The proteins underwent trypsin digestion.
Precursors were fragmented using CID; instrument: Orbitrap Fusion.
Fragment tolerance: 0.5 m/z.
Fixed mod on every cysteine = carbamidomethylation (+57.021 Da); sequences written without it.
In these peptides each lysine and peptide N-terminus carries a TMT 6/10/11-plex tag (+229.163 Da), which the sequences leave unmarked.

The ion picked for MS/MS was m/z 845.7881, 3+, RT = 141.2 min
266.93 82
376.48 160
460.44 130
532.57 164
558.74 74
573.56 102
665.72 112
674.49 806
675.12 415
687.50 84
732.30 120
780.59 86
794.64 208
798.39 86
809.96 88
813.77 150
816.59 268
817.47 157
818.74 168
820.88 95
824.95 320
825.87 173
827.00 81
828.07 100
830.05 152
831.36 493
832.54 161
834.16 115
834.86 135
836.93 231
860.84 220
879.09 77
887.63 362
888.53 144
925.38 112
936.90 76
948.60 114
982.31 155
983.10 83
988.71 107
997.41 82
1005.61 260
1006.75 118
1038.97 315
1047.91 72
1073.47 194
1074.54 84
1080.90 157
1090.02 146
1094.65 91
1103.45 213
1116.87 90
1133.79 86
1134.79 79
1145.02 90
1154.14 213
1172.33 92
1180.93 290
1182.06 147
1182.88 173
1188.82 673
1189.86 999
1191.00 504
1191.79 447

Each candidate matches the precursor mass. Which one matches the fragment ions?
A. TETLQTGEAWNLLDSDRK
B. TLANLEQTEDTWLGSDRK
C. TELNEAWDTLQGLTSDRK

Answer: C

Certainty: 0.99
Identified fragments: {"y2++": 266.93, "y1": 376.48, "b2": 460.44, "y2": 532.57, "y8-H2O++": 558.74, "b3": 573.56, "y10++": 674.49, "b4": 687.50, "y11++": 732.30, "b12++": 794.64, "b5": 816.59, "b5 isotope": 817.47, "y12++": 824.95, "y13++": 860.84, "b6": 887.63, "b6 isotope": 888.53, "y14++": 925.38, "y6": 948.60, "y15++": 982.31, "y7-NH3": 988.71, "y7": 1005.61, "y7 isotope": 1006.75, "y16++": 1038.97, "b17++": 1080.90, "y17++": 1103.45, "y8": 1133.79, "b8": 1188.82}